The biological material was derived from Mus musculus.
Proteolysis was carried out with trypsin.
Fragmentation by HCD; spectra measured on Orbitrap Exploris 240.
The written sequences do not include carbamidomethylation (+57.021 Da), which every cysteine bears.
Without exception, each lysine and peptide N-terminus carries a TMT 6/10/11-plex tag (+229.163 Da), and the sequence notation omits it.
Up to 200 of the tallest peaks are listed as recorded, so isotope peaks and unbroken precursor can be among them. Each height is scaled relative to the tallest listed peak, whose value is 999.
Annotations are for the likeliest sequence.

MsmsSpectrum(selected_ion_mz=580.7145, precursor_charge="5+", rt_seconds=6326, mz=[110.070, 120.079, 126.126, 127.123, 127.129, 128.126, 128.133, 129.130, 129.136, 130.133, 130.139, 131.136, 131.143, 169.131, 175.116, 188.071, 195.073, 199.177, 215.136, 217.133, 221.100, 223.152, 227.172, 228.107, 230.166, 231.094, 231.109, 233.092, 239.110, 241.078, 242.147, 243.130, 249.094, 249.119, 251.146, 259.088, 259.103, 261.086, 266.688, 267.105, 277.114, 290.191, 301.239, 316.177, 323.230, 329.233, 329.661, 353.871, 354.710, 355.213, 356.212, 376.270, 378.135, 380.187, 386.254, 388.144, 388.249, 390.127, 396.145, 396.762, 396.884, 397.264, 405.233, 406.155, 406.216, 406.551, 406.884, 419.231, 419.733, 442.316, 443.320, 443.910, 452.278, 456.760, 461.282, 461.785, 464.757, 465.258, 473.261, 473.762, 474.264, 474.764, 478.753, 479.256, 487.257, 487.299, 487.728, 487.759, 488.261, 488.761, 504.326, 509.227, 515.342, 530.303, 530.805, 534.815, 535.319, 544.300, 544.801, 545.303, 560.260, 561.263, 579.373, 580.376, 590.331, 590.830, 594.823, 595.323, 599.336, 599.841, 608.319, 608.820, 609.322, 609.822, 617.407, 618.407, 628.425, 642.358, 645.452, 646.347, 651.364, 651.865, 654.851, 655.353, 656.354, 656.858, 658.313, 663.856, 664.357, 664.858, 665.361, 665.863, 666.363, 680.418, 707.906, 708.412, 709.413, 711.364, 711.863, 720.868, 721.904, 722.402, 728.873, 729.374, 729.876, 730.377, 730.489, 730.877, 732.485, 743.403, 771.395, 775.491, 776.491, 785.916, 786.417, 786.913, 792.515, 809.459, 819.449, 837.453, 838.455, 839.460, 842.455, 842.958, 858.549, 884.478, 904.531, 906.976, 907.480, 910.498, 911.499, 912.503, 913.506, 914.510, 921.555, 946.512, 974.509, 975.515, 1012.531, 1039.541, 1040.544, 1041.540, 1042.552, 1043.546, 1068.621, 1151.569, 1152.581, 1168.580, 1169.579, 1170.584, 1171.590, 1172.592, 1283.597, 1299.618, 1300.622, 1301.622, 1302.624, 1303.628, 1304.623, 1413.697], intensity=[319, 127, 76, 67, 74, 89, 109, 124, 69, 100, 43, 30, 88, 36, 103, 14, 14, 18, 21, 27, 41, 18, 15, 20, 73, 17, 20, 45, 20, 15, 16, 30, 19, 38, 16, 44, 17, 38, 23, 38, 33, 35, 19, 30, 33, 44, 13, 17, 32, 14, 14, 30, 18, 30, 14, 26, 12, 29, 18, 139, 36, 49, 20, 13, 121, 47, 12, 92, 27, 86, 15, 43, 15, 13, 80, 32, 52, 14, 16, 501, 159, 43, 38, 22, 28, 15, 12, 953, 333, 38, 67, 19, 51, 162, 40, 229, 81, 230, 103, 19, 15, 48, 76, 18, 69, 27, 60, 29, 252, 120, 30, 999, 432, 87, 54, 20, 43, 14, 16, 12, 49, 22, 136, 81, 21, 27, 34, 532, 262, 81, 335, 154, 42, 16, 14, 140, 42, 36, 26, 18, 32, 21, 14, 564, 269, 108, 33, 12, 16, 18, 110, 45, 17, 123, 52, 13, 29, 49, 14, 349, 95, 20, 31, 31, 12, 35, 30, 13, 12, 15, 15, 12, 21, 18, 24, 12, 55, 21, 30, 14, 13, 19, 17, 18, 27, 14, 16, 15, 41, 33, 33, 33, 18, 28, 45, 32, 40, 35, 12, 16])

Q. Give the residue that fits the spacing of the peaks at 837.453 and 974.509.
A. The observed gap, 137.056, agrees with the residue mass of histidine (H), 137.059.

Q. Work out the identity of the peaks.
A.
y_1+	175.116
y_2++	266.688
y_3+	645.452
y_3++	323.230
y_4+	792.515
y_4++	396.762
y_5+	921.555
y_5++	461.282
y_6+	1068.621
y_6++	534.815
y_7++	599.336
y_8++	663.856
y_9++	729.374
y_10++	785.916
y_11++	842.455
y_12++	906.976
b_1+	329.233
b_2+	442.316
b_3++	290.191
b_4+	708.412
b_4++	354.710
b_5+	837.453
b_5++	419.231
b_6+	974.509
b_6++	487.759
b_7++	544.300
b_8++	608.820
b_8+++	406.216
b_9++	665.361
b_9+++	443.910
b_10++	721.904
y_2-NH3+	515.342
y_3-NH3+	628.425
y_4-NH3+	775.491
y_4-NH3++	388.249
y_5-NH3+	904.531
y_5-H2O++	452.278
y_7-H2O++	590.331
y_8-H2O++	654.851
y_9-NH3++	720.868
y_16-NH3++	1152.581
b_5-H2O+	819.449
b_6-H2O++	478.753
a_1+	301.239
a_4+	680.418
a_5+	809.459
a_6+	946.512
int. LL-CO	199.177
int. IE-CO	215.136
int. LH-CO	223.152
int. LL	227.172
int. EE-CO	231.094
int. ME-CO	233.092
int. HE-CO	239.110
int. EE-H2O	241.078
int. IE	243.130
int. HE-H2O	249.094
int. EF-CO	249.119
int. LH	251.146
int. EE	259.088
int. EF-H2O	259.103
int. ME	261.086
int. HE	267.105
int. EF	277.114
int. IEL	356.212
int. HEE-H2O	378.135
int. LHE	380.187
int. EEF-H2O	388.144
int. MEE	390.127
int. HEE	396.145
int. EEF	406.155
int. LHEE	509.227
int. FLK	618.407
immonium H	110.070
immonium F	120.079
cleaved tag	230.166
reporter	126.126
reporter	127.123
reporter	127.129
reporter	128.126
reporter	128.133
reporter	129.130
reporter	129.136
reporter	130.133
reporter	130.139
reporter	131.136
reporter	131.143
b_4++ M+1	355.213
y_4++ M+1	397.264
b_8+++ M+1	406.551
b_8+++ M+2	406.884
b_5++ M+1	419.733
b_2+ M+1	443.320
y_5++ M+1	461.785
b_6-H2O++ M+1	479.256
b_6++ M+1	488.261
b_6++ M+2	488.761
y_6++ M+1	535.319
b_7++ M+1	544.801
b_7++ M+2	545.303
y_7-H2O++ M+1	590.830
y_7++ M+1	599.841
b_8++ M+1	609.322
b_8++ M+2	609.822
y_8-H2O++ M+1	655.353
y_8++ M+1	664.357
y_8++ M+2	664.858
b_9++ M+1	665.863
b_9++ M+2	666.363
b_4+ M+1	709.413
b_10++ M+1	722.402
y_9++ M+1	729.876
y_9++ M+2	730.377
y_9++ M+3	730.877
y_4-NH3+ M+1	776.491
y_10++ M+1	786.417
y_10++ M+2	786.913
b_5+ M+1	838.455
b_5+ M+2	839.460
y_11++ M+1	842.958
y_12++ M+1	907.480
b_6+ M+1	975.515

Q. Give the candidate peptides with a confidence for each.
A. VLHEEHIELLMEEFEFLKR
Certainty: 99%

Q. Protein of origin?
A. Biliverdin reductase A (Blvra, Q9CY64), residues 119 to 137.

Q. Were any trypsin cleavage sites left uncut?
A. Yes, 1; the enzyme did not cut after K18.

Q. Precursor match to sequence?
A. Using the theoretical m/z of 580.7217, one obtains an error of -12.3 ppm.